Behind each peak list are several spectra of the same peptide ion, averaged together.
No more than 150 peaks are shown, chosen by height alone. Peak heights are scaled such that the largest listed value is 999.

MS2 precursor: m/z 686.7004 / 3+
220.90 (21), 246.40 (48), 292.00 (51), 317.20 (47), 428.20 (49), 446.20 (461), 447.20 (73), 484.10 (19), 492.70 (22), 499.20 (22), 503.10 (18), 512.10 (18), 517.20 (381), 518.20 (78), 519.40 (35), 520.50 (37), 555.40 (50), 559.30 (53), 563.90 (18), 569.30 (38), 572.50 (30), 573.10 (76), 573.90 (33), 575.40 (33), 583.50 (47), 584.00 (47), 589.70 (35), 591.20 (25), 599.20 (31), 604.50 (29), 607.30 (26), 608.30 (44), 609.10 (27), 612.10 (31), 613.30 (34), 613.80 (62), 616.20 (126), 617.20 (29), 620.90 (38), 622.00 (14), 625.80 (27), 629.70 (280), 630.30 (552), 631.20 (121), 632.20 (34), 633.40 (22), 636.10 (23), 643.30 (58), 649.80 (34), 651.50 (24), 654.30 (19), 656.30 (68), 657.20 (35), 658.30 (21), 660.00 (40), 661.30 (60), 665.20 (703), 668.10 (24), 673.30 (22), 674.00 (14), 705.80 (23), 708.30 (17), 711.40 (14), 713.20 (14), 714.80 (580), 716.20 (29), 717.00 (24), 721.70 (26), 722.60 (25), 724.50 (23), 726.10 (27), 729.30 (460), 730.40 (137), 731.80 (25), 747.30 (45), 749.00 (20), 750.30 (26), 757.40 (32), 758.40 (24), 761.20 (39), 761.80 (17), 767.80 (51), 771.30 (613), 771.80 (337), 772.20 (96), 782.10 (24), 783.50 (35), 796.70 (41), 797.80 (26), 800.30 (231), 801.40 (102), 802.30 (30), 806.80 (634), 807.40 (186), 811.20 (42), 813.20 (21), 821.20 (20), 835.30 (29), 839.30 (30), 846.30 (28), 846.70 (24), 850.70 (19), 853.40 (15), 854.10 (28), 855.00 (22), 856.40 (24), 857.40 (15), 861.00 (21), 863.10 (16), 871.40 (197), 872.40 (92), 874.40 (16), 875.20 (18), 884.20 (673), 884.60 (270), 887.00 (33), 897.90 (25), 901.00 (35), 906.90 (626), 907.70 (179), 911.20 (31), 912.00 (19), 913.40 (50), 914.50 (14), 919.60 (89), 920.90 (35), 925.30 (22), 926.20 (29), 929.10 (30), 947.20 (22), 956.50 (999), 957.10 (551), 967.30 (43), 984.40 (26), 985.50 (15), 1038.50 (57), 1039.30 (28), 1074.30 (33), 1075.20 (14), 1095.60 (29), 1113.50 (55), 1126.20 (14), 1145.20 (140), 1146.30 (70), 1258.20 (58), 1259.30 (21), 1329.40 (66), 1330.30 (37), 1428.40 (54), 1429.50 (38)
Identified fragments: 220.90 [b2], 292.00 [b3], 317.20 [y3], 428.20 [y4-H2O], 446.20 [y4], 447.20 [y4 isotope], 492.70 [y10^2+], 499.20 [y5-H2O], 503.10 [b5], 517.20 [y5], 518.20 [y5 isotope], 599.20 [b6-NH3], 613.30 [y6-NH3], 616.20 [b6], 617.20 [b6 isotope], 629.70 [b13^2+], 630.30 [y6], 631.20 [y6 isotope], 649.80 [y13^2+], 665.20 [b14^2+], 673.30 [b7], 714.80 [b15^2+], 729.30 [y7], 730.40 [y7 isotope], 771.30 [b16^2+], 800.30 [y8], 801.40 [y8 isotope], 806.80 [b17^2+], 871.40 [b18^2+], 884.20 [y18^2+], 906.90 [b19^2+], 913.40 [y9], 914.50 [y9 isotope], 919.60 [y19^2+], 956.50 [b20^2+], 1074.30 [b11], 1075.20 [b11 isotope], 1113.50 [y11]
Ranked matches: {"GYAPNLGSNAEALAVIAEAVK": "99%"}
Theoretical neutral mass: 2057.0793 Da | Bond coverage: 17 of 20 | Protein: Enolase (eno, P0A6P9) | Location: 211-231 | Order not fixed by the main ion series: G1-Y2, P4-N5, N9-A10

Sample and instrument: Derived from Escherichia coli. The technique used to fragment the peptides was CID. Fragments were measured at unit resolution, so match them within 0.5 m/z.